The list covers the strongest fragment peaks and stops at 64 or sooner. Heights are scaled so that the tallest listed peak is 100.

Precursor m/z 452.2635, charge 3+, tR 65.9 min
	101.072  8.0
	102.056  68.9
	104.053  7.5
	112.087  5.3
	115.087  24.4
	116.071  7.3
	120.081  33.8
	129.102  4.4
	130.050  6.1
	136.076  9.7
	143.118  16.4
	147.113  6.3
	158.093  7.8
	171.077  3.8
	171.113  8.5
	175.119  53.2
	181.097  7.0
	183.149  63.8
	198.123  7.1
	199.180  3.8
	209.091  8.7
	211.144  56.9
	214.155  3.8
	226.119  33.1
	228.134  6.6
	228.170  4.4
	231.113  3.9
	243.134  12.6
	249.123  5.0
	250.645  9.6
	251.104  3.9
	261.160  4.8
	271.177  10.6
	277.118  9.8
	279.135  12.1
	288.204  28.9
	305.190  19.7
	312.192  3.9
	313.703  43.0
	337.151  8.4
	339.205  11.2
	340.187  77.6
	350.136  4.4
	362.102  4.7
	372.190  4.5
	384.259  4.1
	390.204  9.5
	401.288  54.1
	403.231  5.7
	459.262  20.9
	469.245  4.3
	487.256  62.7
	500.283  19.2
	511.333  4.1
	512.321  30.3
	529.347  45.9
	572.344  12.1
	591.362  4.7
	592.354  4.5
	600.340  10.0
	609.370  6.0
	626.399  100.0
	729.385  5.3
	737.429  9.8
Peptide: PLEFLEPQILR - 0.99
Bond coverage: 9 of 10
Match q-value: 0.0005
Neutral mass: 1353.769 Da
Ions assigned:
	101.072  8.0 Q immonium
	102.056  68.9 E immonium
	104.053  7.5 unassigned
	112.087  5.3 R-NH3 immonium
	115.087  24.4 unassigned
	116.071  7.3 unassigned
	120.081  33.8 F immonium
	129.102  4.4 unassigned
	130.050  6.1 unassigned
	136.076  9.7 unassigned
	143.118  16.4 unassigned
	147.113  6.3 unassigned
	158.093  7.8 y1-NH3
	171.077  3.8 unassigned
	171.113  8.5 unassigned
	175.119  53.2 y1
	181.097  7.0 unassigned
	183.149  63.8 a2
	198.123  7.1 int PQ-CO
	199.180  3.8 unassigned
	209.091  8.7 unassigned
	211.144  56.9 b2
	214.155  3.8 unassigned
	226.119  33.1 int PQ
	228.134  6.6 unassigned
	228.170  4.4 unassigned
	231.113  3.9 unassigned
	243.134  12.6 int LE
	249.123  5.0 int EF-CO
	250.645  9.6 unassigned
	251.104  3.9 unassigned
	261.160  4.8 int FL
	271.177  10.6 y2-NH3
	277.118  9.8 int EF
	279.135  12.1 unassigned
	288.204  28.9 y2
	305.190  19.7 y5-NH3++
	312.192  3.9 a3
	313.703  43.0 y5++
	337.151  8.4 unassigned
	339.205  11.2 y8+++
	340.187  77.6 b3
	350.136  4.4 unassigned
	362.102  4.7 unassigned
	372.190  4.5 int LEF-H2O
	384.259  4.1 y3-NH3
	390.204  9.5 int LEF
	401.288  54.1 y3
	403.231  5.7 unassigned
	459.262  20.9 a4
	469.245  4.3 b4-H2O
	487.256  62.7 b4
	500.283  19.2 unassigned
	511.333  4.1 y4-H2O
	512.321  30.3 y4-NH3
	529.347  45.9 y4
	572.344  12.1 a5
	591.362  4.7 unassigned
	592.354  4.5 unassigned
	600.340  10.0 b5
	609.370  6.0 y5-NH3
	626.399  100.0 y5
	729.385  5.3 b6
	737.429  9.8 y6-H2O

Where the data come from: Digested with trypsin. MS2 fragmentation method: HCD.